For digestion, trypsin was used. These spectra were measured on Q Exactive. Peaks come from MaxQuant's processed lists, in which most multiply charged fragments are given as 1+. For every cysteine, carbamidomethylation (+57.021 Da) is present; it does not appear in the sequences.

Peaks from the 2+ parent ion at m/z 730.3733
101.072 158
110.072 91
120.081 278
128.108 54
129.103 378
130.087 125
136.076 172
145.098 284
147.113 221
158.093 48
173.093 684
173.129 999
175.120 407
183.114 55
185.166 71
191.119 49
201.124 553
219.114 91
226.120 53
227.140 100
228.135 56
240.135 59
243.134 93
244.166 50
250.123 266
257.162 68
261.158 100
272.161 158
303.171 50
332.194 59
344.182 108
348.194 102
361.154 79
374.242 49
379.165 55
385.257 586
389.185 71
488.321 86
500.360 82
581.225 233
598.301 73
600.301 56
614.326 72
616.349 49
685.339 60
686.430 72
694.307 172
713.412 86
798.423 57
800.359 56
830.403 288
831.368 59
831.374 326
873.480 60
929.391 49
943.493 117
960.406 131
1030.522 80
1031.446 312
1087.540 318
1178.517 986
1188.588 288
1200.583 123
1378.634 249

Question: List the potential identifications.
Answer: TAVTGSLSENDPLR (0.99)

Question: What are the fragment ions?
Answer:
m/z 175.120: y1
m/z 385.257: y3
m/z 614.326: y5
m/z 830.403: y7
m/z 943.493: y8
m/z 1030.522: y9
m/z 1087.540: y10
m/z 1188.588: y11
m/z 173.093: b2
m/z 272.161: b3
m/z 158.093: y1-NH3
m/z 145.098: a2
m/z 244.166: a3

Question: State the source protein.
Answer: Neuroguidin (NGDN, Q8NEJ9), residues 116 to 129.

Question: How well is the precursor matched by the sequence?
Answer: Error in ppm: +0.4 (calculated m/z 730.3730).

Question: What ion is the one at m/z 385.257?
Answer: The ion at m/z 385.257 is y3, corresponding to the last 3 residues (PLR), charge 1+.